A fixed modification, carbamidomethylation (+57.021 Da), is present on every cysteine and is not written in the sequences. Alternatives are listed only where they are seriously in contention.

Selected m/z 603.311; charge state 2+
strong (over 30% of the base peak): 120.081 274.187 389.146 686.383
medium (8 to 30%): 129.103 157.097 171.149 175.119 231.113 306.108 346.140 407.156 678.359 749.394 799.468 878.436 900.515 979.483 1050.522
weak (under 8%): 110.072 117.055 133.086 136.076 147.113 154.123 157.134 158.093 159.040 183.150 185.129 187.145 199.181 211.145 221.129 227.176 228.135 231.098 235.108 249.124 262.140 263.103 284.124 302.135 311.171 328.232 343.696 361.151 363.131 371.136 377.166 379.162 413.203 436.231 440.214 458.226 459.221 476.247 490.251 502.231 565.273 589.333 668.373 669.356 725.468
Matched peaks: {"175.12": "y1", "274.19": "y2", "476.25": "y4", "589.33": "y5", "686.38": "y6", "343.70": "y6 2+", "799.47": "y7", "900.52": "y8", "159.04": "b1", "306.11": "b2", "407.16": "b3", "158.09": "y1-NH3", "459.22": "y4-NH3", "668.37": "y6-H2O", "669.36": "y6-NH3", "389.15": "b3-H2O", "502.23": "b4-H2O", "379.16": "a3", "183.15": "int(LP-CO)", "211.15": "int(LP)", "221.13": "int(FT-CO)", "231.11": "int(FT-H2O)", "249.12": "int(FT)", "284.12": "int(SDV-H2O)", "302.14": "int(SDV)", "413.20": "int(PISD)", "120.08": "F immonium"}
Possible sequences:
  [Carbamyl]-DFTLPISDVR (prob. 85%)
  none of these (prob. 15%)
Modified residues: carbamylation on the N-terminus | Explained intensity: 63% | From protein: Monofunctional C1-tetrahydrofolate synthase, mitochondrial (Mthfd1l, Q3V3R1) | Neutral mass: 1204.607 Da | Stretches of unproven order: S7-D8

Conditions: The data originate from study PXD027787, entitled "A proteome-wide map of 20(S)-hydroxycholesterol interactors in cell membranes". Origin (species): Mus musculus. The sample: strain: NIH3T3; material: cell lysate; extract: biotinylated 20(S)-hydroxycholesterol probe pulldown. Digested with trypsin. Fragmentation was done with HCD.